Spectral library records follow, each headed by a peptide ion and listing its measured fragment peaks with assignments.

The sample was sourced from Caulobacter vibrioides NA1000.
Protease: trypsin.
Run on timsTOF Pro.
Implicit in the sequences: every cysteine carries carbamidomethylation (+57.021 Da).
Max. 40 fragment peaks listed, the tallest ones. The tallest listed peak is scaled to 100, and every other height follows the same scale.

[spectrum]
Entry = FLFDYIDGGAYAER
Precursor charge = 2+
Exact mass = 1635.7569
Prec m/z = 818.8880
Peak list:
838.37: 100.00 [y8]; 538.26: 65.38 [y4];
1229.54: 62.65 [y11]; 523.25: 48.27 [b4];
951.45: 43.21 [y9]; 261.16: 35.13 [b2];
426.17: 34.64 [internal-FDY]; 724.35: 34.57;
1114.52: 31.10 [y10]; 1638.77: 27.42;
233.17: 26.95 [a2]; 1059.54: 26.78;
686.32: 24.30 [b5]; 482.31: 23.25;
427.17: 22.29; 553.34: 22.13;
723.34: 21.57 [y7]; 666.32: 19.17 [y6];
781.46: 17.72; 799.40: 17.72 [b6];
492.23: 17.57; 641.29: 17.41;
263.10: 14.83 [internal-FD]; 771.40: 14.76;
641.31: 13.32; 553.24: 13.23;
609.30: 13.07 [y5]; 944.51: 13.07;
464.31: 12.51; 376.19: 12.03;
1618.74: 11.87; 467.19: 10.42;
769.41: 10.35; 573.24: 10.27;
280.13: 10.10; 983.46: 9.86;
668.37: 9.78; 658.33: 9.30 [a5];
636.26: 9.14; 660.32: 8.74
Chance of being right: 99%

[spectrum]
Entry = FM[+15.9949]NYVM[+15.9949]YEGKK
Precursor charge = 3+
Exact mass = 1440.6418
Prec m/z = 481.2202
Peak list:
624.34: 100.00 [y5]; 461.28: 62.84 [y4];
409.16: 53.91 [b3]; 295.11: 51.76 [b2];
849.28: 46.73; 443.26: 41.53 [y4-H2O];
707.37: 38.92 [y6-CH4SO]; 332.23: 32.18 [y3];
982.42: 27.39; 754.34: 25.00 [y6-NH3];
544.22: 24.56; 460.55: 22.39;
345.16: 21.96 [b3-CH4SO]; 607.26: 20.65;
214.08: 20.21; 807.45: 19.79;
474.23: 19.35; 340.90: 19.13;
394.54: 19.13; 303.11: 18.70;
330.17: 18.48; 378.44: 18.26;
402.57: 18.26; 464.69: 16.74;
379.18: 16.09; 314.23: 15.87;
459.89: 15.87 [prec-CH4SO 3+]; 589.77: 15.87;
574.22: 15.43; 772.39: 15.43;
641.75: 14.34; 771.39: 14.14 [y6];
434.63: 13.48; 508.16: 13.26;
608.77: 13.26; 437.16: 12.83;
419.04: 12.61; 496.26: 12.61;
743.34: 12.61; 938.39: 12.61
Chance of being right: 99%